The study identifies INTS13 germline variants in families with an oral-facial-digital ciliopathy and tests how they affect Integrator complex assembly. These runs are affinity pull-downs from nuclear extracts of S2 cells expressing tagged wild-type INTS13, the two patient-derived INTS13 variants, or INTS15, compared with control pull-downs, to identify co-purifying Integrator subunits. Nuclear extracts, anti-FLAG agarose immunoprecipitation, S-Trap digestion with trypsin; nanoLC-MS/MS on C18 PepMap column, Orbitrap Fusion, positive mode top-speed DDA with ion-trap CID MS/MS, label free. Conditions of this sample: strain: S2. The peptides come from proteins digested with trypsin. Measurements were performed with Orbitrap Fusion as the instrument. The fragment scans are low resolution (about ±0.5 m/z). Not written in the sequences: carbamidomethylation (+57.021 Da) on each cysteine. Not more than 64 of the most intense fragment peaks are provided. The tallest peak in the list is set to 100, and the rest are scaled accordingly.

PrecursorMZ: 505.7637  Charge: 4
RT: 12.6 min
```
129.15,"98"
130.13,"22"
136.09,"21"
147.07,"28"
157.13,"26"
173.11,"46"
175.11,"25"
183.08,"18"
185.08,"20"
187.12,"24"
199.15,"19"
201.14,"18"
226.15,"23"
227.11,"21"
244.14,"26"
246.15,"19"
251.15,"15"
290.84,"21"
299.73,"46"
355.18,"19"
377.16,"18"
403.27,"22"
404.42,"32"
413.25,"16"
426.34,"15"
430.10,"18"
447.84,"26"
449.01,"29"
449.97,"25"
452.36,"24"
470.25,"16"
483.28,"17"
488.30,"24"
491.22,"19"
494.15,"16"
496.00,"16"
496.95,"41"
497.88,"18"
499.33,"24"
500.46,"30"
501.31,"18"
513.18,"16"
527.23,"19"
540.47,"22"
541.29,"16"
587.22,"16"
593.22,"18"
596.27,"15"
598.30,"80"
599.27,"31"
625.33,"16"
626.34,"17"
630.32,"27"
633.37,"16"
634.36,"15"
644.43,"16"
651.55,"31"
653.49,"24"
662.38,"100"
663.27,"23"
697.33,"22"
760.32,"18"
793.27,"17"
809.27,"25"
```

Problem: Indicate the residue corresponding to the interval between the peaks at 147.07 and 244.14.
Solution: The gap equals 97.07 and corresponds to proline (P), which has a residue mass of 97.05.

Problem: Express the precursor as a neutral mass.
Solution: 2019.026 Da [(m/z − 1.00728) × 4].

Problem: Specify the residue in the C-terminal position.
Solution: Lysine (K)

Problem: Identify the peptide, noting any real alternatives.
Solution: KPSLDTDHVSQDVPEKPK [0.99]

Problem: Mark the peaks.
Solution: 129.15 = y1-H2O, 147.07 = y1, 157.13 = b3^2, 226.15 = b2, 244.14 = y2, 299.73 = y5^2, 426.34 = b4, 447.84 = b8^2, 483.28 = y4-H2O, 496.95 = b9^2, 598.30 = y5, 599.27 = y5+i, 662.38 = b12^2, 697.33 = y6, 760.32 = b14^2

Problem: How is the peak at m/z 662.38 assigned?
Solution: Peak at m/z 662.38, assigned b12^2: the first 12 residues (KPSLDTDHVSQD), charge 2+.

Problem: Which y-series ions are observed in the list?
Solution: y1, y2, y5 and y6.

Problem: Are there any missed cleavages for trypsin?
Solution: Count: 0.